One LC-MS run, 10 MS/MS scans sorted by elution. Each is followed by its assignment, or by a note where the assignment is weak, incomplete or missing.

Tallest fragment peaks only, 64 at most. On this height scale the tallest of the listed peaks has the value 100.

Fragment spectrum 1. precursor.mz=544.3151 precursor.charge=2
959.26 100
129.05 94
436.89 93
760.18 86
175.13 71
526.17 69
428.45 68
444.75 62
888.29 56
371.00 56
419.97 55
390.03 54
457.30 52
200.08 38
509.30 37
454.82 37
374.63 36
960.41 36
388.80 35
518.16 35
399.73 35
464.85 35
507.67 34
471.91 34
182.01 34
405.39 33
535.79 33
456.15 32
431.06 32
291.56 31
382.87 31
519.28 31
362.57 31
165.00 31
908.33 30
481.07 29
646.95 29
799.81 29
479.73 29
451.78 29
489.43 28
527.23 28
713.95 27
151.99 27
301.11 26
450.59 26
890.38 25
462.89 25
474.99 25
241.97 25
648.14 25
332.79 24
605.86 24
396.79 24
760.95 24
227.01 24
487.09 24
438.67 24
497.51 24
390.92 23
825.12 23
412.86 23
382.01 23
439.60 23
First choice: KAQLEQSKR (confidence 99%)
Calculated monoisotopic mass: 1086.6146 Da
Cleavages seen: 7 of 8
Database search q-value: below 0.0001
Neutral mass: 1086.616 Da
Fragment ions:
175.13: y1
182.01: b2-H2O
200.08: b2
390.03: y3
444.75: y7^2+
518.16: y4
646.95: y5
760.18: y6
888.29: y7
959.26: y8
960.41: y8 13C

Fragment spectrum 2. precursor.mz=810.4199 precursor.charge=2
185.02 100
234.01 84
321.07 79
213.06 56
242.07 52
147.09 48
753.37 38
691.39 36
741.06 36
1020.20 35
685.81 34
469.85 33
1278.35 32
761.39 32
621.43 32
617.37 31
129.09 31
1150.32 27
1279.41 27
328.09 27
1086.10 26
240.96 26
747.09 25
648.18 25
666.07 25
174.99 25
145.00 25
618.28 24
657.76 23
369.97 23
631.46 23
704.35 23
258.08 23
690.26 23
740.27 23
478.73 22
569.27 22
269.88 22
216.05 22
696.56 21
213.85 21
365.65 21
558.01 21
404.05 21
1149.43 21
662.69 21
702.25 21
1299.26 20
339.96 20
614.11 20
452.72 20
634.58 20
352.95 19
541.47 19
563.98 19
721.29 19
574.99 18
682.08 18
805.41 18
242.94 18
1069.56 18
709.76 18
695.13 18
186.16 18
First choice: VLQEESQNKEISSK as its M+1 isotope (confidence 90%) or RANAPPTPLPM(ox)HSSK (confidence 5%)
Calculated monoisotopic mass: 1617.8210 Da
Cleavages seen: 9 of 13
Neutral mass: 1618.825 Da (M+1 peak)
Fragment ions, assuming the first:
129.09: y1-H2O
147.09: y1
185.02: a2
213.06: b2
216.05: y2-H2O
234.01: y2
321.07: y3
691.39: y6
805.41: y7
1020.20: y9
1149.43: y10
1278.35: y11
1279.41: y11 13C

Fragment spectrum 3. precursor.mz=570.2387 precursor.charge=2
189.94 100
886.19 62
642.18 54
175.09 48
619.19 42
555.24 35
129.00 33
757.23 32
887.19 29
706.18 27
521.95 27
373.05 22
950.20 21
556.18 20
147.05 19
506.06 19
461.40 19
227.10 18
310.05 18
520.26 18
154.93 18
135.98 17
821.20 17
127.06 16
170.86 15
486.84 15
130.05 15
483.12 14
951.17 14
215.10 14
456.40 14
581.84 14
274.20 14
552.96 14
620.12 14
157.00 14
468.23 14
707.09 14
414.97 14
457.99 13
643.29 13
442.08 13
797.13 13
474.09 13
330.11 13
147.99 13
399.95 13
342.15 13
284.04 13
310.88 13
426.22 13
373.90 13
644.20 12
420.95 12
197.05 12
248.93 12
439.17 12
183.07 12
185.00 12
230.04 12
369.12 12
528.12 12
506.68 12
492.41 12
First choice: (ac)-M(ox)EDSPTM(ox)VR (confidence 99%)
Calculated monoisotopic mass: 1138.4635 Da
Cleavages seen: 6 of 8
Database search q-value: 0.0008
Neutral mass: 1138.463 Da
Fragment ions:
157.00: y1-H2O
175.09: y1
189.94: b1
310.05: y5^2+
420.95: y3
619.19: y5
620.12: y5 13C
706.18: y6
707.09: y6 13C
821.20: y7
950.20: y8
951.17: y8 13C

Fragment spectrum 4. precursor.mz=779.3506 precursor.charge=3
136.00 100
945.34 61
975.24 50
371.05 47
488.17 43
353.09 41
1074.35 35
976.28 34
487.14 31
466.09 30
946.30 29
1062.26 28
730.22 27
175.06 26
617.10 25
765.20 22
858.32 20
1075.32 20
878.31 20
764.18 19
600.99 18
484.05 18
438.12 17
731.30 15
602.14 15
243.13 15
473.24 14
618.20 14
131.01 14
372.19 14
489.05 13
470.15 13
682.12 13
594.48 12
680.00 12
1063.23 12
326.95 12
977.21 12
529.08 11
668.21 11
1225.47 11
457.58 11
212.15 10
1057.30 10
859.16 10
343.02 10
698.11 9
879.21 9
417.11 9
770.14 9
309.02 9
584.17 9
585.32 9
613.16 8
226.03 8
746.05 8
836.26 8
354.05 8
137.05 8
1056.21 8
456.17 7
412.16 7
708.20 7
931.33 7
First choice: KDAMGNTRQEMTHMVNAMDR (confidence 90%)
Calculated monoisotopic mass: 2335.0290 Da
Cleavages seen: 8 of 19
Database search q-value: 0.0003
Neutral mass: 2335.030 Da
Fragment ions:
175.06: y1
226.03: b2-H2O
309.02: b6^2+
353.09: y6^2+
487.14: y8^2+
488.17: y12^3+
617.10: b6
668.21: y11^2+
682.12: b12^2+
836.26: y7
1056.21: y9-H2O
1057.30: y9-NH3
1074.35: y9
1075.32: y9 13C

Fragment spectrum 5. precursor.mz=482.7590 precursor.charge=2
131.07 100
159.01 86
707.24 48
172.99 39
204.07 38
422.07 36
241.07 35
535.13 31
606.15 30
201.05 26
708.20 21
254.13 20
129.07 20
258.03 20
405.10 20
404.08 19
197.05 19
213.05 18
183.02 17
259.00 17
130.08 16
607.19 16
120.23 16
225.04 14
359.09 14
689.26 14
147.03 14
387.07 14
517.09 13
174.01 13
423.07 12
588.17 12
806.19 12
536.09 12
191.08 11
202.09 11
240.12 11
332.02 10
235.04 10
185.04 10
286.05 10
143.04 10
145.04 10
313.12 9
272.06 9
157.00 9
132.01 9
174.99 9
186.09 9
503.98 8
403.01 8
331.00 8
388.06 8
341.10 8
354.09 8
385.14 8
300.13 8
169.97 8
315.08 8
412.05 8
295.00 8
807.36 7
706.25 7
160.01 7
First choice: no reliable match
Neutral mass: 963.503 Da

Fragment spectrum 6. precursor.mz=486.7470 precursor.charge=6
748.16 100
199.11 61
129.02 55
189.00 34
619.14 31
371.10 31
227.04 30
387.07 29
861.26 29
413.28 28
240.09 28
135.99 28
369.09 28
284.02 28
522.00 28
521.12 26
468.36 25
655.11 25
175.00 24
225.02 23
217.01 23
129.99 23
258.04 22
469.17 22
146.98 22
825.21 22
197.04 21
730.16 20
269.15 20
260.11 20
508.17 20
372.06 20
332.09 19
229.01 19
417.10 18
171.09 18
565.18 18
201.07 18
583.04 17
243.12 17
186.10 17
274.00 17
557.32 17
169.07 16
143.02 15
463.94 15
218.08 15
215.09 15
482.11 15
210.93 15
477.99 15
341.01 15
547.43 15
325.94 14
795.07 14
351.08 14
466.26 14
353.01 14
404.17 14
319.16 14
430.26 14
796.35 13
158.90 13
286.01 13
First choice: EKEPVLTSEDYGKDLVASEGLFHSHK (confidence 99%)
Calculated monoisotopic mass: 2914.4349 Da
Cleavages seen: 8 of 25
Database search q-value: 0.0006
Neutral mass: 2914.438 Da
Fragment ions:
129.02: y1-H2O
135.99: imm(Y)
146.98: y1
258.04: b2
284.02: y2
369.09: b3-H2O
371.10: y3
387.07: b3
413.28: y7^2+
508.17: y4
565.18: b5-H2O or b10^2+
796.35: b14^2+
825.21: y7

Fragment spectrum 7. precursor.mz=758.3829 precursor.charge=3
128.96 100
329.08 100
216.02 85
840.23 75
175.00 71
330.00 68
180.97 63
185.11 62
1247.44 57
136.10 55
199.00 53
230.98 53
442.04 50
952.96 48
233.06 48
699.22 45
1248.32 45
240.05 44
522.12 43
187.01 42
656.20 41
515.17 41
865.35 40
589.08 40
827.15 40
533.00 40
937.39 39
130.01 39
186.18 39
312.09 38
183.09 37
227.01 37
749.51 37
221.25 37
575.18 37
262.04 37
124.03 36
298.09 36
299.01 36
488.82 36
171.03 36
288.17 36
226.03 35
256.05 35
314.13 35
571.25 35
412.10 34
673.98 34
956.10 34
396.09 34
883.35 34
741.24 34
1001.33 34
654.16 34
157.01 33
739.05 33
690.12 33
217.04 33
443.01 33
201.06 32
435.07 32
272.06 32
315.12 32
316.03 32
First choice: SQTFNVVHLYQEQQELPGR (confidence 99%)
Calculated monoisotopic mass: 2272.1236 Da
Cleavages seen: 9 of 18
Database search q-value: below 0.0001
Neutral mass: 2272.127 Da
Fragment ions:
157.01: y1-H2O
175.00: y1
216.02: b2
329.08: y3
442.04: y4
571.25: y5
699.22: y6
749.51: y12^2+
827.15: y7
1247.44: y10
1248.32: y10 13C

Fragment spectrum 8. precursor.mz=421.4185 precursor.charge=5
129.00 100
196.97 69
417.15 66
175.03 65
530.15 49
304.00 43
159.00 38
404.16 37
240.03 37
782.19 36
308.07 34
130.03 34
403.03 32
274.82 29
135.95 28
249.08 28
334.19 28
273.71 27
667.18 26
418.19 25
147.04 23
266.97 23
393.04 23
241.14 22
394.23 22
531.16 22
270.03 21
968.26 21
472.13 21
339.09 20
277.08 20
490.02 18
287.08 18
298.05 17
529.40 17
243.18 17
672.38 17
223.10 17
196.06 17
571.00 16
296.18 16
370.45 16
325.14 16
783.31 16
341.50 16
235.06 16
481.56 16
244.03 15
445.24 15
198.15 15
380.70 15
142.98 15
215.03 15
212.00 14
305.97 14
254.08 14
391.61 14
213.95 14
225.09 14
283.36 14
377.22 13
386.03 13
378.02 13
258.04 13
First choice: EQLEQLKEHWDHLLER (confidence 99%)
Calculated monoisotopic mass: 2102.0545 Da
Cleavages seen: 8 of 15
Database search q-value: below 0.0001
Neutral mass: 2102.056 Da
Fragment ions:
159.00: imm(W)
175.03: y1
240.03: b2-H2O
258.04: b2
304.00: y2
334.19: y5^2+
391.61: y6^2+
417.15: y3
418.19: y3 13C
530.15: y4
531.16: y4 13C
667.18: y5
782.19: y6
783.31: y6 13C
968.26: y7

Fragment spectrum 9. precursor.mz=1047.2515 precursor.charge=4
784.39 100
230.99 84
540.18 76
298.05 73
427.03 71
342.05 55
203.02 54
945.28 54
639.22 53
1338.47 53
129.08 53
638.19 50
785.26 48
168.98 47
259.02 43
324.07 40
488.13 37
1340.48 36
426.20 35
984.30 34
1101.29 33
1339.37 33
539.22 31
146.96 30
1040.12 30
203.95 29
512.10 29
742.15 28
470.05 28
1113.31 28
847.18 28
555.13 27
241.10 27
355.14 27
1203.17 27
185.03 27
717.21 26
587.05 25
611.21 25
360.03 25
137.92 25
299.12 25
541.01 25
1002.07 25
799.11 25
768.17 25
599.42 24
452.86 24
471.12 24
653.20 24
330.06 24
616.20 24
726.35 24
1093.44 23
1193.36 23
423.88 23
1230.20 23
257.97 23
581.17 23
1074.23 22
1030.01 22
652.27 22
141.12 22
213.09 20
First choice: TEEQKTEVEETAGSVPAEELVEM(ox)DAEPQEAEPAKELVK (confidence 90%)
Calculated monoisotopic mass: 4184.9682 Da
Cleavages seen: 12 of 37
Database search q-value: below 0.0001
Neutral mass: 4184.977 Da
Fragment ions:
146.96: y1
203.02: a2
230.99: b2
342.05: y3-NH3 or b3-H2O
360.03: b3
423.88: b7^2+
470.05: b4-H2O
488.13: y4
616.20: b5 or y5
717.21: b6
784.39: y7
785.26: y7 13C
945.28: b8
984.30: y9
1074.23: b9
1193.36: b22^2+
1338.47: y12
1339.37: y12 13C

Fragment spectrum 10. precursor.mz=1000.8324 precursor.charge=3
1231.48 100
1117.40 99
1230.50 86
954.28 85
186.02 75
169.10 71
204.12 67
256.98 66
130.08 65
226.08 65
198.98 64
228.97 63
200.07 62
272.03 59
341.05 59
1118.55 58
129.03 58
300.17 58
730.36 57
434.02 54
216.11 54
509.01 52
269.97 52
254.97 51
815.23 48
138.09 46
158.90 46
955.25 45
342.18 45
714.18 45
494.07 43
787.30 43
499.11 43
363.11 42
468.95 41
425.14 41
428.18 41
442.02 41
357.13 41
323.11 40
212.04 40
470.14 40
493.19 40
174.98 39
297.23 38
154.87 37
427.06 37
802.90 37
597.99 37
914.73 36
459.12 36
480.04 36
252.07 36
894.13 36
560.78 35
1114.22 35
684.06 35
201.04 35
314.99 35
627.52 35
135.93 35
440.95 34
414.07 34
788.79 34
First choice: AGQPATAFSQQDLLDGAVLYSHNGSLSPR (confidence 90%)
Calculated monoisotopic mass: 2999.4737 Da
Cleavages seen: 10 of 28
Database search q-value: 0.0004
Neutral mass: 2999.475 Da
Fragment ions:
129.03: b2
135.93: imm(Y)
174.98: y1
228.97: a3
256.98: b3
272.03: y2
425.14: b5
730.36: y7
787.30: y15^2+
954.28: y9
955.25: y9 13C
1117.40: y10
1118.55: y10 13C
1230.50: y11

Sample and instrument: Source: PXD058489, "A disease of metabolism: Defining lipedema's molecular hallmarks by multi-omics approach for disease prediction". The biological source of the sample is Homo sapiens. Conditions of this sample: run type: fraction series; material: subcutaneous adipose tissue; fraction: gel slice 1. Enzyme used for proteolysis: trypsin. Acquired on Orbitrap Fusion Lumos. The fragment scans are low resolution (about ±0.5 m/z).